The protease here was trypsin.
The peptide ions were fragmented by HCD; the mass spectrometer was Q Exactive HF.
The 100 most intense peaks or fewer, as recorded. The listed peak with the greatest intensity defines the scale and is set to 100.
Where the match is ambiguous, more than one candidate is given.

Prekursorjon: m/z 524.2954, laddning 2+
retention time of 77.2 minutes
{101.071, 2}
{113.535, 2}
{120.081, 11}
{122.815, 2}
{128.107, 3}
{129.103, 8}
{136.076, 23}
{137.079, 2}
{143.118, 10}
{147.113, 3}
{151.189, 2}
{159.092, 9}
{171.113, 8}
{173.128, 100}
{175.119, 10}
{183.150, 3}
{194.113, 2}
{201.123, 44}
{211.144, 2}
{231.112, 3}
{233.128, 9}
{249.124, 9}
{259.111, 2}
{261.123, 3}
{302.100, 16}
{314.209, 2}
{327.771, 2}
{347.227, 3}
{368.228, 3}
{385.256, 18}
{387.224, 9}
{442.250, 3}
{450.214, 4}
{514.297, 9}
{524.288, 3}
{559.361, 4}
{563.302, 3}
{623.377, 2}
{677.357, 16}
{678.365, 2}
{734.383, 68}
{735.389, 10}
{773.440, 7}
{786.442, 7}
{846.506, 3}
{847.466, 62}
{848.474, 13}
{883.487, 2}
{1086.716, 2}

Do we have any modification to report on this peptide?
None to report.

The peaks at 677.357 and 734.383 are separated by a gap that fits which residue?
The spacing comes out at 57.026. That corresponds to glycine (G), residue mass 57.021.

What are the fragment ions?
y1 +R 175.12, y3 +PL 385.26, y4 +E 514.30, y5 +Y 677.36, y6 +G 734.38, y7 +L 847.47, b2 +SI 201.12, b3 +L 314.21, y3-NH3 368.23, a2 173.13, int LG-CO 143.12, int LG 171.11, int PL-CO 183.15, int PL 211.14, immonium Y 136.08, immonium Y isotope 137.08, y5 isotope 678.37, y6 isotope 735.39, y7 isotope 848.47

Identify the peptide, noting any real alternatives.
SILGYEPLR
Confidence in the match: 99%

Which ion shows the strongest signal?
For m/z 173.128, the assignment is a2: the first 2 residues (SI), charge 1+, minus CO.